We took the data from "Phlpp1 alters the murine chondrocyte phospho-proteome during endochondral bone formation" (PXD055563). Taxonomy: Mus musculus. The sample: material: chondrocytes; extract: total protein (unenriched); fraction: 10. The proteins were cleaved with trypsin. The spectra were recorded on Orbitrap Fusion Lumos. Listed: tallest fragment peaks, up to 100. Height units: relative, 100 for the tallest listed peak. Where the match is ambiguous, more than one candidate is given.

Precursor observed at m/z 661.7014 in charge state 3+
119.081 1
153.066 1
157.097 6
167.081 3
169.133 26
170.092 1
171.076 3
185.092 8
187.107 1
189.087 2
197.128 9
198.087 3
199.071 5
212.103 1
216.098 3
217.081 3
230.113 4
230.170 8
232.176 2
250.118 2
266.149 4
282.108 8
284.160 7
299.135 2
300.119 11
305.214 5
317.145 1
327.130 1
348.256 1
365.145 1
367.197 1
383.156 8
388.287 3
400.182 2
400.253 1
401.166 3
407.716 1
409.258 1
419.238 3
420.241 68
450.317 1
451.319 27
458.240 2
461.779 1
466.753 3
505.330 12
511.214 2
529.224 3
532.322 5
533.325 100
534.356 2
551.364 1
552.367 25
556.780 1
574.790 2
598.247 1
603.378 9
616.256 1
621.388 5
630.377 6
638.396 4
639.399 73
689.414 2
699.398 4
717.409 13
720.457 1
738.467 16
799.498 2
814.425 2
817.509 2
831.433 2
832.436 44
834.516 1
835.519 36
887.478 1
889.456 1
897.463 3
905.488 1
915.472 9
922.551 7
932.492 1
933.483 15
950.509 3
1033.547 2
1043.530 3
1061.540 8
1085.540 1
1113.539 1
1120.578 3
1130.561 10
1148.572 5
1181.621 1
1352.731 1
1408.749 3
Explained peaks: 451.319 [y1] | 552.367 [y2] | 639.399 [y3] | 738.467 [y4] | 835.519 [y5] | 922.551 [y6] | 461.779 [y6 2+] | 420.241 [b1] | 533.325 [b2] | 630.377 [b3] | 717.409 [b4] | 832.436 [b5] | 933.483 [b6] | 1061.540 [b7] | 1148.572 [b8] | 534.356 [y2-H2O] | 621.388 [y3-H2O] | 720.457 [y4-H2O] | 817.509 [y5-H2O] | 409.258 [y5-H2O 2+] | 699.398 [b4-H2O] | 814.425 [b5-H2O] | 915.472 [b6-H2O] | 1043.530 [b7-H2O] | 1130.561 [b8-H2O] | 505.330 [a2] | 689.414 [a4] | 905.488 [a6] | 1033.547 [a7] | 1120.578 [a8] | 157.097 [int(PS-CO)] | 167.081 [int(PS-H2O)] | 169.133 [int(PV-CO)] | 171.076 [int(ST-H2O)] | 185.092 [int(PS)] | 187.107 [int(VS)] | 189.087 [int(ST)] | 197.128 [int(PV)] | 198.087 [int(QS-H2O)] | 199.071 [int(DT-H2O)] | 212.103 [int(TQ-H2O)] | 216.098 [int(QS)] | 217.081 [int(DT)] | 230.113 [int(TQ)] | 266.149 [int(SPV-H2O)] | 282.108 [int(PSD-H2O)] | 284.160 [int(SPV)] | 299.135 [int(TQS-H2O)] | 300.119 [int(PSD)] | 317.145 [int(TQS)] | 401.166 [int(PSDT)] | 529.224 [int(PSDTQ)] | 616.256 [int(PSDTQS)] | 305.214 [cleaved tag]
Rank 1: [TMTpro]-DIPSDTQSPVSTK[TMTpro], very high
Modifications: a TMTpro tag on the N-terminus and a TMTpro tag on K13 | Elemental formula: C73[13C]14H145N17[15N]4O30 | Calculated mass: 1982.0817 Da | Precursor mass error: +0.3 ppm | Intensity explained: 88% | Bonds covered: 12 of 12 | Observed mass: 1982.082 Da | Order not fixed by the main ion series: none